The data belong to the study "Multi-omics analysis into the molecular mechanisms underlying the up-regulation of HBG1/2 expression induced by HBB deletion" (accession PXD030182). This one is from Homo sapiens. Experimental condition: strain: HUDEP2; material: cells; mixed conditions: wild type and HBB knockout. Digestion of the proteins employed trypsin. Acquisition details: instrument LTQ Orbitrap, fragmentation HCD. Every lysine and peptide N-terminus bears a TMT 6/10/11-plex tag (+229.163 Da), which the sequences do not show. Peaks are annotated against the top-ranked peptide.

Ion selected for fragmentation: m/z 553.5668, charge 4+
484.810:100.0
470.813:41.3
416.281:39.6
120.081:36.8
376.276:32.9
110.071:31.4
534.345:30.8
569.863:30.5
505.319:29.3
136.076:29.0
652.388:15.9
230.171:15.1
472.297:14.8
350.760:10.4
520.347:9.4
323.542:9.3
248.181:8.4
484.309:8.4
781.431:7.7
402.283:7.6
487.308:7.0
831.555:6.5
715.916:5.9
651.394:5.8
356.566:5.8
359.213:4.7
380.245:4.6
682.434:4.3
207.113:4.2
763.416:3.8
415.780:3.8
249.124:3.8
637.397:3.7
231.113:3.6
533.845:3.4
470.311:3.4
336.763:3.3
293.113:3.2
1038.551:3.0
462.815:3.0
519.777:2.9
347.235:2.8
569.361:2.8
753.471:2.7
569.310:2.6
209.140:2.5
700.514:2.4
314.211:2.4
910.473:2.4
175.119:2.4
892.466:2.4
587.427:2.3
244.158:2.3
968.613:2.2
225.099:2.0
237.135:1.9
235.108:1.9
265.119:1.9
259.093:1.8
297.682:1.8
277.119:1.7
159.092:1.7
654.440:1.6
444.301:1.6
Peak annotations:
m/z 376.276: y1 +K
m/z 505.319: y2 +E
m/z 652.388: y3 +F
m/z 781.431: y4 +E
m/z 910.473: y5 +E
m/z 587.427: b1 +K
m/z 700.514: b2 +L
m/z 350.760: b2^2
m/z 831.555: b3 +M
m/z 416.281: b3^2
m/z 968.613: b4 +H
m/z 484.810: b4^2
m/z 323.542: b4^3
m/z 534.345: b5^2 +V
m/z 356.566: b5^3
m/z 569.863: b6^2 +A
m/z 380.245: b6^3
m/z 651.394: b7^2 +Y
m/z 715.916: b8^2 +E
m/z 487.308: y2-18
m/z 244.158: y2-18^2
m/z 763.416: y4-18
m/z 892.466: y5-18
m/z 207.113: int(AY-28)
m/z 209.140: int(HV-28)
m/z 235.108: int(AY)
m/z 237.135: int(HV)
m/z 249.124: int(EF-28)
m/z 259.093: int(EE)
m/z 265.119: int(YE-28)
m/z 277.119: int(EF)
m/z 293.113: int(YE)
m/z 110.071: imm H
m/z 120.081: imm F
m/z 136.076: imm Y
m/z 230.171: whole tag
Ranked matches:
- KLMHVAYEEFEK [0.99]
Calculated monoisotopic mass: 2210.2378 Da
Explained intensity: 76%
Bond coverage: 11 of 11
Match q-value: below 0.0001
From protein: Cytoplasmic dynein 1 heavy chain 1 (DYNC1H1, Q14204)
Stretches of unproven order: none